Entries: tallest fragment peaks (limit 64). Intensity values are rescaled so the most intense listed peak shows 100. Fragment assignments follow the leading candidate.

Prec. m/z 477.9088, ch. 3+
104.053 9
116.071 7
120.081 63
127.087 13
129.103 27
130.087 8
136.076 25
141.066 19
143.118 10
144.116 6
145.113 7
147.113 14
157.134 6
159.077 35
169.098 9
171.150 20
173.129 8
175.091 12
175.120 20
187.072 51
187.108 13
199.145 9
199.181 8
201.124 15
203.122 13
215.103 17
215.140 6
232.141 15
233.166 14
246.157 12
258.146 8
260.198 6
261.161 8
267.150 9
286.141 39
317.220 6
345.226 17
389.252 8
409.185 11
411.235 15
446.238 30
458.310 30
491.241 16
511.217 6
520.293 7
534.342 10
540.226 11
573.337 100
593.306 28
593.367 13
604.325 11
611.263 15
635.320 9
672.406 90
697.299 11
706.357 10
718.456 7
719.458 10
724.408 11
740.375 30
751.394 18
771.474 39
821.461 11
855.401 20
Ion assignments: y1 +K 147.113; y2 +I 260.198; y3 +G 317.220; y5 +YL 593.367; y6 +M 724.408; y7 +P 821.461; y7++ 411.235; b4 409.185; b5 +M 540.226; b6 +A 611.263; y1-H2O 129.103; y1-NH3 130.087; immonium M 104.053; immonium Y 136.076
What it could be:
  EHAAMAPMYLGIK - highly likely
Chemical formula: C64H102N16O17S2
Monoisotopic mass: 1430.7050 Da
Backbone bonds with an ion: 8 of 12
Precursor neutral mass: 1430.705 Da
Order not fixed by the main ion series: E1-A4, Y9-L10

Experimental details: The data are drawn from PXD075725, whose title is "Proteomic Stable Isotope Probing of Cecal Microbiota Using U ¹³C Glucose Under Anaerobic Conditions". Recorded for this sample: organism: mouse cecal microbiota; treatment: 100% U-13C glucose labelling; medium: deoxygenated M9 medium with 0.3 g/L sodium thioglycolate; setting: anaerobic incubation. Enzymatic digestion was performed using trypsin. Measured on Orbitrap Fusion Lumos (HCD).